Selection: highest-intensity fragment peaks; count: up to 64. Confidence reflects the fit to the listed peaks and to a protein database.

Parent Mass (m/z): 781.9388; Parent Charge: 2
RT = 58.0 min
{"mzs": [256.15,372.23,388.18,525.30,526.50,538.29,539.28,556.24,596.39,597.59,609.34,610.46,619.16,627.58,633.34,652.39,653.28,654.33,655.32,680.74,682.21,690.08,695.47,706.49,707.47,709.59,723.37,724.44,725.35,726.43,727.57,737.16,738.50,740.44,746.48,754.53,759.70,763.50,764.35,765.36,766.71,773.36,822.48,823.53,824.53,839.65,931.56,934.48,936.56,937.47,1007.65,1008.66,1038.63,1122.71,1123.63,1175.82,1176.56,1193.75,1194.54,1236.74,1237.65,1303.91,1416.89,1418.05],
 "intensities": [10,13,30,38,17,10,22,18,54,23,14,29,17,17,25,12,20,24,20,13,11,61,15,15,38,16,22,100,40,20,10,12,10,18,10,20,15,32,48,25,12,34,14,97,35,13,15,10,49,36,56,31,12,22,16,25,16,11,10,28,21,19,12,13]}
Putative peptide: ALAANDALVQAHGALK (confident, 99%)
Modified residues: none; Precursor mass error: +3.5 ppm; Bond coverage: 14 of 15; Source protein: Fumarate hydratase class II (fumC, P95331); Position in protein: 269-284; Organism: Myxococcus xanthus; Specificity: one end was not made by the enzyme
Fragment ions: y7 (724.44), y8 (823.53), y14++ (690.08), y10 (1007.65), y6 (596.39), y9 (936.56), y7 iso1 (725.35), y5 (525.30), y7-NH3 (707.47), y9 iso1 (937.47), y8 iso1 (824.53), precursor-H2O++ (773.36), y10 iso1 (1008.66), y4 (388.18), y12 (1236.74), y13++ (654.33), y6 iso1 (597.59), b8-NH3 (723.37), y11 (1122.71), b6-NH3 (539.28), y12 iso1 (1237.65), b6 (556.24), b8 (740.44), y12++ (619.16), y11 iso1 (1123.63), y7-H2O (706.49), b7-H2O (609.34), b9-NH3 (822.48), b9 (839.65), b15 iso1 (1418.05), b11 (1038.63), b14++ (652.39), b15 (1416.89), b6-H2O (538.29), b3 (256.15), y15++ (746.48)

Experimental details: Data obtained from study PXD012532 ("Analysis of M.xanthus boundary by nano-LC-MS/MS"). Material from Myxococcus xanthus DK 1622 was analysed. Recorded for this sample: strain: DK1622; material: colony cells from interaction zone; medium: CTT agar (1.5%); pairing: wild type with wild type (non-boundary); genotype: wild type. Protein cleavage by trypsin. The fragmentation method was CID, and the measurements were made on LTQ Orbitrap Velos. Low-resolution MS/MS; allow 0.5 m/z on fragment masses.